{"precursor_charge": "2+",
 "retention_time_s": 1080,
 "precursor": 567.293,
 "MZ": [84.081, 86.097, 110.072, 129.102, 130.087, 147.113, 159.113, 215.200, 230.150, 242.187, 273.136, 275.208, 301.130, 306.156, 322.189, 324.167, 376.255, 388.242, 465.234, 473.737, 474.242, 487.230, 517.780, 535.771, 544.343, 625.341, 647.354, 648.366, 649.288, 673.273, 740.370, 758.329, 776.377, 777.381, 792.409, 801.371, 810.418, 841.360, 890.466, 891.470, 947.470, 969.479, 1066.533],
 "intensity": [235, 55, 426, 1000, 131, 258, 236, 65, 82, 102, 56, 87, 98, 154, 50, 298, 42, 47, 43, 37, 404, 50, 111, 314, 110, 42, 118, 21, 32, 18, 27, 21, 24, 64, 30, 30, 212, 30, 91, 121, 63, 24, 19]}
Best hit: SVHYCPATKK
Probability: 0.99
PTMs: none
Molecular formula: C50H80N14O14S
Monoisotopic mass: 1132.5699 Da
Share of listed intensity explained: 76%
Organism: Mus musculus
Precursor neutral mass: 1132.571 Da
What each peak is:
129.10	y1-H2O
110.07	immonium H
474.24	y8++
324.17	b3
147.11	y1
159.11	a2
84.08	immonium K-NH3
810.42	y7
306.16	b3-H2O
130.09	y1-NH3
647.35	y6
544.34	y5
301.13	HY internal
275.21	y2
230.15	TK internal
947.47	y8
273.14	HY-CO internal
487.23	b4
465.23	y8-H2O++
376.26	y3
841.36	b8-H2O
792.41	y7-H2O
758.33	b7

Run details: Taxon: Mus musculus. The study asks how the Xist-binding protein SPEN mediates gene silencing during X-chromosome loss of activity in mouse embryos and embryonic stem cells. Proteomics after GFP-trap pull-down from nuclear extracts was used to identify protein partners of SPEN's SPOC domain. Recorded for this sample: material: nuclear extract; extract: GFP-trap immunoprecipitate. The peptides result from digestion with trypsin. Acquisition: HCD on Q Exactive HF-X.